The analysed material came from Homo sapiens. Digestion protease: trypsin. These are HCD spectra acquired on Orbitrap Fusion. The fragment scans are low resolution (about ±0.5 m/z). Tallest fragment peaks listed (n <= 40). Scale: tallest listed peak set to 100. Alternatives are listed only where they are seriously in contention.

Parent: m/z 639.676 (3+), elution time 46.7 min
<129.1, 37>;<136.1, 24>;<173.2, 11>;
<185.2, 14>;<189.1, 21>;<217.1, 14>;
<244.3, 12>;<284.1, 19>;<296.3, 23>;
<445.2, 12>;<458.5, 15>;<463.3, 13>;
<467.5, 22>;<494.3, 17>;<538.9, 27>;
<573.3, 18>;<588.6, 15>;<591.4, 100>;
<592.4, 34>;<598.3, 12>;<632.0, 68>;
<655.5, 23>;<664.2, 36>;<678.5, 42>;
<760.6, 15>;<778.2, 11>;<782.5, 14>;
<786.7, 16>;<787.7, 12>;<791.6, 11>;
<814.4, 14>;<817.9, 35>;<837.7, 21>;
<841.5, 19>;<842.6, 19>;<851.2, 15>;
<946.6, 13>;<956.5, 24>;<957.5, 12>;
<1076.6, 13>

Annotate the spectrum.
129.1,y1-H2O
136.1,Y immonium
173.2,b3²⁺
189.1,a2
217.1,b2
284.1,y2
296.3,y5²⁺
494.3,y4
538.9,b9²⁺
573.3,y5-H2O
591.4,y5
592.4,y5+i
664.2,b11²⁺
678.5,y6
778.2,y13-H2O²⁺
814.4,b7
817.9,b14²⁺
841.5,y7
851.2,y14²⁺
956.5,y8
957.5,y8+i
1076.6,b9

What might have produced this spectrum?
{"SEKLKDLFDYSPPLHK": 0.99}